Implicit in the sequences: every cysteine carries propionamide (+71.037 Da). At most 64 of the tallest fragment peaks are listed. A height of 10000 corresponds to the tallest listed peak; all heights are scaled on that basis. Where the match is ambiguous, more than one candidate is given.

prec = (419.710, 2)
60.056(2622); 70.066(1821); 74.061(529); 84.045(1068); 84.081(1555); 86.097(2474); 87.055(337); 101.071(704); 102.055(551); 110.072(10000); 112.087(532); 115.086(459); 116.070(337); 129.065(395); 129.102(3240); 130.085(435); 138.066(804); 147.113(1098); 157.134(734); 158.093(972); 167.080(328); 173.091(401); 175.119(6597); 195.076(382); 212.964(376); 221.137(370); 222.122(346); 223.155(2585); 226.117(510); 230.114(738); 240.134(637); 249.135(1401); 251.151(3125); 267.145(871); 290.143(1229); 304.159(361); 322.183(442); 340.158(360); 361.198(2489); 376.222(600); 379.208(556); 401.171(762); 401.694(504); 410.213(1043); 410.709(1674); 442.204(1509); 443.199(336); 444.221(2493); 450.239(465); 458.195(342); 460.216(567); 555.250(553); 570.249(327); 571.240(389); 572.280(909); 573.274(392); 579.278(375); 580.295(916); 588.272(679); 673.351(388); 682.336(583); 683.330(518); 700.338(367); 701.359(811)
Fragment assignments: imm(P) 70.07; imm(Q-NH3) 84.05; imm(L/I) 86.10; imm(Q) 101.07; imm(H) 110.07; imm(R-NH3) 112.09; y1-NH3 158.09; y1 175.12; a2 223.16; b2 251.15; y2 290.14; b3-H2O 361.20; b3 379.21; precursor-H2O++ 410.71; y4-H2O 442.20; y4 460.22; y5 588.27; y6 701.36
Matches: {"HLQP(ox)GDR": "moderate, 70%", "another sequence or form": "very low, 30%"}
Measured neutral mass: 837.405 Da

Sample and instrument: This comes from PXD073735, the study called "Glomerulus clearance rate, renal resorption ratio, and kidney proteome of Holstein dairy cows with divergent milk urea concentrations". This one is from Bos taurus. Sample conditions: strain: German Holstein; material: kidney cortex and medulla; medium: total mixed ration, 15% crude protein. The proteins were cleaved with trypsin. Instrument | Q Exactive HF.